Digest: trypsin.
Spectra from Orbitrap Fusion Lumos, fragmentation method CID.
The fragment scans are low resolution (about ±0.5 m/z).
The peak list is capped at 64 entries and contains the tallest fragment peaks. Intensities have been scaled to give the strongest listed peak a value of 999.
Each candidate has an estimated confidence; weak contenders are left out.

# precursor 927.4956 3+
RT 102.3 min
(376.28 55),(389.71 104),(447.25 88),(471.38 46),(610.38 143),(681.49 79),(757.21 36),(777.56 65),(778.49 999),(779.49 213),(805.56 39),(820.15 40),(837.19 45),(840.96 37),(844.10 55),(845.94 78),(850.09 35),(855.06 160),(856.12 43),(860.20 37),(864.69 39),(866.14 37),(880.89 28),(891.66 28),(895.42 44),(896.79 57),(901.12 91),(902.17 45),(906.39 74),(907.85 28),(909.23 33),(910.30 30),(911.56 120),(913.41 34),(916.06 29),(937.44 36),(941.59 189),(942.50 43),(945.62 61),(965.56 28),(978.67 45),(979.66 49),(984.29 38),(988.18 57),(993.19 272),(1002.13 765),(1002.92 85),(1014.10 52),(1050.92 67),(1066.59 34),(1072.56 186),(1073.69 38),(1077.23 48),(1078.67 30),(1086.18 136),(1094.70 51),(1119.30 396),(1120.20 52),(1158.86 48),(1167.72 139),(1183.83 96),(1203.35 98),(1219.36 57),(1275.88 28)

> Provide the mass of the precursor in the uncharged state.
Result 2779.465 Da; calc: (m/z − 1.00728) × 3.

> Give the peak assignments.
376.28 -> y1+, 447.25 -> y2+, 610.38 -> y3+, 778.49 -> y5+, 389.71 -> y5++, 941.59 -> y6+, 1072.56 -> y7+, 844.10 -> y13++, 978.67 -> y15++, 1014.10 -> y16++, 1119.30 -> y18++, 1183.83 -> y19++, 1219.36 -> y20++, 1275.88 -> y21++, 1094.70 -> b10+, 805.56 -> b15++, 855.06 -> b16++, 1002.13 -> b18++, 1086.18 -> b20++, 1167.72 -> b21++, 1203.35 -> b22++, 911.56 -> b17-H2O++, 993.19 -> b18-H2O++, 779.49 -> y5+ iso1, 942.50 -> y6+ iso1, 1073.69 -> y7+ iso1

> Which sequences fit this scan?
TELAEPIAIRPTSETVMYPAYAK[TMT6plex] [99%]

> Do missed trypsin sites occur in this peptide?
Missed cleavages: none.

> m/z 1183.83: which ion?
The peak at m/z 1183.83 is assigned to y19++, which represents the last 19 residues (EPIAIRPTSETVMYPAYAK), charge 2+.

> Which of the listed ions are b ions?
b10, b15, b16, b18, b20, b21 and b22.